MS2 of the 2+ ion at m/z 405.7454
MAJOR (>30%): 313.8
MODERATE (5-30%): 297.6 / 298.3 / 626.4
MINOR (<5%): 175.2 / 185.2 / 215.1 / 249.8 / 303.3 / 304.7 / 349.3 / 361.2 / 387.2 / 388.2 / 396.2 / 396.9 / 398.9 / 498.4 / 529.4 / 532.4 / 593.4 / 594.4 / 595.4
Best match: ALEPPRK
Probability: 0.30
Alternatives: SPPLLQR (0.25); something unlisted (0.45)
More than one peptide fits the precursor and some of the fragments.
Measured neutral mass: 809.476 Da
Interpreted peaks, taking the likeliest candidate:
  626.4 y(5)
  313.8 y(5)++
  185.2 b(2)
  304.7 y(5)-H2O++
  396.9 prec-H2O++

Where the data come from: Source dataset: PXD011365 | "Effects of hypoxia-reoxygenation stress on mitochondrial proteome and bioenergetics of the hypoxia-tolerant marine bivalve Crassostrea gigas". The sample material stems from Magallana gigas. Recorded for this sample: material: gill mitochondria. Digestion protease: trypsin. MS/MS fragmentation: CID. MS2 resolution: low (0.5 m/z tolerance).